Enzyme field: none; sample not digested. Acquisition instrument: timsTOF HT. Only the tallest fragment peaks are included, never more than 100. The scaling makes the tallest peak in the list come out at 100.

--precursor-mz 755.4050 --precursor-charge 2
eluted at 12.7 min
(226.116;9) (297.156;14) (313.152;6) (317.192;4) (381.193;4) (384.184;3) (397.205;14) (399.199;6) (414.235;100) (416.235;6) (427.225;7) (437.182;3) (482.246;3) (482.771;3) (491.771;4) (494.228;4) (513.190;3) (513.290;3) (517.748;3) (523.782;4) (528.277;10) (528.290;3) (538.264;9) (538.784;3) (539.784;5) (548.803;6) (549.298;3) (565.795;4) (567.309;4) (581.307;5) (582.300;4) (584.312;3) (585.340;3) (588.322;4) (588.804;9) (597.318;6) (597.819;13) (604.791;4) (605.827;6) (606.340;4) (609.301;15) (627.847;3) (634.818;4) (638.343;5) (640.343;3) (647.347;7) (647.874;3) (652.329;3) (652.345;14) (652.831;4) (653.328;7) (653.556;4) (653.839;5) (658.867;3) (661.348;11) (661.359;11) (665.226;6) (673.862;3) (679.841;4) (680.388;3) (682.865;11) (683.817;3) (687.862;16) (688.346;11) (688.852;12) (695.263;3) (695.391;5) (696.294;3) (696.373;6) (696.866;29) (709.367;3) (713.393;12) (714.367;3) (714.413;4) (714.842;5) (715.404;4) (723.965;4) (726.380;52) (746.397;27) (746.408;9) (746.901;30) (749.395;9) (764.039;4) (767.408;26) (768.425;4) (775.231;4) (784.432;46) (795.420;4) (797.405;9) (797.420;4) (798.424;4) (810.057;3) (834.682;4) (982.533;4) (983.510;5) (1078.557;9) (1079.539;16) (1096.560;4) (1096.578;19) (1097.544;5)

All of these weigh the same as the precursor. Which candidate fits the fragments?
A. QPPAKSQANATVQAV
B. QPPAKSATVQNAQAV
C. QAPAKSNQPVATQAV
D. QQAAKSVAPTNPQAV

D; QQAAKSVAPTNPQAV.

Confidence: 99%
Peak identities: [(297.156, "int. PQA"), (313.152, "int. PTN"), (381.193, "b4-18"), (397.205, "y4-17"), (399.199, "b4"), (414.235, "y4"), (491.771, "b10(2+)"), (528.277, "y5"), (538.264, "int. PTNPQ"), (539.784, "b11-18(2+)"), (588.804, "b12-17(2+)"), (597.318, "b12(2+)"), (609.301, "int. PTNPQA"), (652.345, "b13-18(2+)"), (652.831, "b13-17(2+)"), (661.348, "b13(2+)"), (682.865, "y14-17(2+)"), (687.862, "b14-18(2+)"), (688.346, "b14-17(2+)"), (688.852, "b14-17(2+) iso1"), (695.391, "b7-18"), (696.373, "b7-17"), (696.866, "b14(2+)"), (713.393, "b7"), (726.380, "y7"), (746.397, "precursor-18(2+)"), (746.901, "precursor-18(2+) iso1"), (767.408, "b8-17"), (784.432, "b8"), (797.420, "y8"), (982.533, "b10"), (983.510, "y10"), (1078.557, "b11-18"), (1079.539, "b11-17"), (1096.578, "b11")]